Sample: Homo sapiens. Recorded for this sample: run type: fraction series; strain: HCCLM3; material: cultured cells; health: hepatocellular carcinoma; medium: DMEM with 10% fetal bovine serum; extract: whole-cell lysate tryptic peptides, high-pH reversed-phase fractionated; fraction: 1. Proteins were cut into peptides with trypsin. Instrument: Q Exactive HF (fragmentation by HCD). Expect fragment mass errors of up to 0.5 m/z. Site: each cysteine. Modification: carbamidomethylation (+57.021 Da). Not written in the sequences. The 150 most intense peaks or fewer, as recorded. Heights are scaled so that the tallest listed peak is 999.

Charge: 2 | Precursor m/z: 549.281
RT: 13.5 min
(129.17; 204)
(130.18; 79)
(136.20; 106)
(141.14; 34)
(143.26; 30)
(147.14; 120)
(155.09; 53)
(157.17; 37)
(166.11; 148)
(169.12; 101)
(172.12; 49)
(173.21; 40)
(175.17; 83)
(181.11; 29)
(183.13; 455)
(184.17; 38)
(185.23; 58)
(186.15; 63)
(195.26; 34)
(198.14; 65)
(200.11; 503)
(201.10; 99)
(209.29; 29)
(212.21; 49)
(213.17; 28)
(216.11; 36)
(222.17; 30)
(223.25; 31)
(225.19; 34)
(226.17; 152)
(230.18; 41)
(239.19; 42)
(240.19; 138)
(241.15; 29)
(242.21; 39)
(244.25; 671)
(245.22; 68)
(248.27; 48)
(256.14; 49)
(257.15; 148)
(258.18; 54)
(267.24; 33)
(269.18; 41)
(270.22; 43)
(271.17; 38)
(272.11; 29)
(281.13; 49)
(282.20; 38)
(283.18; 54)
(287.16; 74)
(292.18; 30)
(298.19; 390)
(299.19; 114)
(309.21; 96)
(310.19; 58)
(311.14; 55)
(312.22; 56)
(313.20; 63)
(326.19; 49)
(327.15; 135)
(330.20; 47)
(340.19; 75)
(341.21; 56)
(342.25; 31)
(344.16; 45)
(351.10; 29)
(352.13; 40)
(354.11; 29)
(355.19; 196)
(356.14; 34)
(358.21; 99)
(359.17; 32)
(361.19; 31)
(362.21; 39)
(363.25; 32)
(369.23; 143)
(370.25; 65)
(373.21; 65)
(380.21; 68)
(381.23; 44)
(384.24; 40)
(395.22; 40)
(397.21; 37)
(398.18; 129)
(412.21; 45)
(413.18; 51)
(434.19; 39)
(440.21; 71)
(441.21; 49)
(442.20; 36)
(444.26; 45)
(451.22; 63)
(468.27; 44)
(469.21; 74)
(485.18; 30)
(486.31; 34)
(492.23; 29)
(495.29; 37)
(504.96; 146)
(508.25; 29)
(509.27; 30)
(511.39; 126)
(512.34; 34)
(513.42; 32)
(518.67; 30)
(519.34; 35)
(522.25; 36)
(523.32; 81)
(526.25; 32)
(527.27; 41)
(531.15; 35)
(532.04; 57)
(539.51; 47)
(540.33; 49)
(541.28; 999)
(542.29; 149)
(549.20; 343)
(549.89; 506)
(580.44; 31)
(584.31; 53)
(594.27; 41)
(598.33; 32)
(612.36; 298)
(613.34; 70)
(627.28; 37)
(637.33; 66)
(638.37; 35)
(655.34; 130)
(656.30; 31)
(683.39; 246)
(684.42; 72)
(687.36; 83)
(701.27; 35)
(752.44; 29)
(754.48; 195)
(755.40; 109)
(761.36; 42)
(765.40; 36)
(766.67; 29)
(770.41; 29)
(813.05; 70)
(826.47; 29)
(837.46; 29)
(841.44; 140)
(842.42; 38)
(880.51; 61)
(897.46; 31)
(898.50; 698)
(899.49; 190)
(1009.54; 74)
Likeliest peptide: AQGSAAAPAEPK, 0.99
Modified residues: none
Theoretical neutral mass: 1096.5513 Da
Explained intensity: 51%
Taxon: Homo sapiens
Measured neutral mass: 1096.547 Da
Peptide ends: one end was not made by the enzyme
Residues whose order the peaks leave open: A1-Q2
Interpreted peaks:
y1-H2O	129.17
y1	147.14
a2	172.12
b2-NH3	183.13
b2	200.11
y2-H2O	226.17
b3-H2O	239.19
b3-NH3	240.19
y2	244.25
b3	257.15
b4-H2O	326.19
b4-NH3	327.15
b4	344.16
y3-H2O	355.19
y3	373.21
b5-H2O	397.21
b5-NH3	398.18
y4	444.26
b6-H2O	468.27
b6-NH3	469.21
b6	486.31
y11-H2O^2	504.96
y5-H2O	523.32
y5	541.28
y5 M+1	542.29
y6	612.36
y6 M+1	613.34
b8-NH3	637.33
b8-NH3 M+1	638.37
y7	683.39
y7 M+1	684.42
y8	754.48
y8 M+1	755.40
y9	841.44
y9 M+1	842.42
y10-H2O	880.51
y10	898.50
y10 M+1	899.49
y11-NH3	1009.54